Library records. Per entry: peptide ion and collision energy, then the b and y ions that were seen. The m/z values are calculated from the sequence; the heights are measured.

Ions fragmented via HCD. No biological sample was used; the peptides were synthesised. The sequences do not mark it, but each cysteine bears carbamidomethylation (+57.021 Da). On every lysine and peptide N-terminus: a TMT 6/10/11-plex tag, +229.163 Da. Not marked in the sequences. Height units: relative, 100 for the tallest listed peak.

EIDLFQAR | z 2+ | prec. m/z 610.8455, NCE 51
175.119/32 <y1>
246.156/6 <y2>
359.213/32 <b1>
374.215/3 <y3>
472.297/11 <b2>
521.283/2 <y4>
587.324/100 <b3>
634.367/11 <y5>
700.408/10 <b4>
749.394/1 <y6>

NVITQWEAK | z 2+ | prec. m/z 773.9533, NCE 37
344.213/97 <b1>
376.276/44 <y1>
443.282/100 <b2>
447.313/53 <y2>
556.366/56 <b3>
576.355/33 <y3>
657.413/29 <b4>
762.435/38 <y4>
785.472/35 <b5>
890.493/19 <y5>
971.551/14 <b6>
991.541/36 <y6>
1100.594/16 <b7>
1104.625/18 <y7>
1171.631/7 <b8>
1203.693/6 <y8>

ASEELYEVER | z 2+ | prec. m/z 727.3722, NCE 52
175.119/73 <y1>
301.207/32 <b1>
304.162/8 <y2>
388.239/27 <b2>
403.230/10 <y3>
517.282/65 <b3>
532.273/2 <y4>
646.325/100 <b4>
695.336/2 <y5>
759.409/18 <b5>
808.420/2 <y6>
922.472/2 <b6>

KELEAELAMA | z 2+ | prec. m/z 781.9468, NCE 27
221.095/5 <y2>
292.133/1 <y3>
515.321/5 <b5++>
579.842/39 <b6++>
636.384/56 <b7++>
671.903/100 <b8++>
737.423/23 <b9++>
958.597/1 <b4>
1029.635/1 <b5>
1158.677/3 <b6>
1271.761/2 <b7>
1342.798/3 <b8>

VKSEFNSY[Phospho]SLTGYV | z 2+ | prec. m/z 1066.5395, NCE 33
281.150/17 <y2>
329.239/13 <b1>
338.171/4 <y3>
439.219/9 <y4>
552.303/3 <y5>
625.861/22 <b7++>
686.497/17 <b2>
747.376/32 <b8++>
773.529/6 <b3>
790.892/100 <b9++>
847.434/86 <b10++>
897.958/41 <b11++>
902.571/16 <b4>
926.468/71 <b12++>
1008.000/31 <b13++>
1163.682/11 <b6>
1250.714/4 <b7>
1493.744/2 <b8>
1580.776/3 <b9>

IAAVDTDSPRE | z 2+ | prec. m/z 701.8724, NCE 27
343.254/28 <b1>
401.214/9 <y3>
414.291/9 <b2>
485.328/7 <b3>
488.246/100 <y4>
584.397/8 <b4>
628.346/14 <b10++>
699.424/62 <b5>
704.321/63 <y6>
819.348/5 <y7>
915.498/70 <b7>
918.416/4 <y8>
989.453/6 <y9>
1002.531/13 <b8>
1060.491/21 <y10>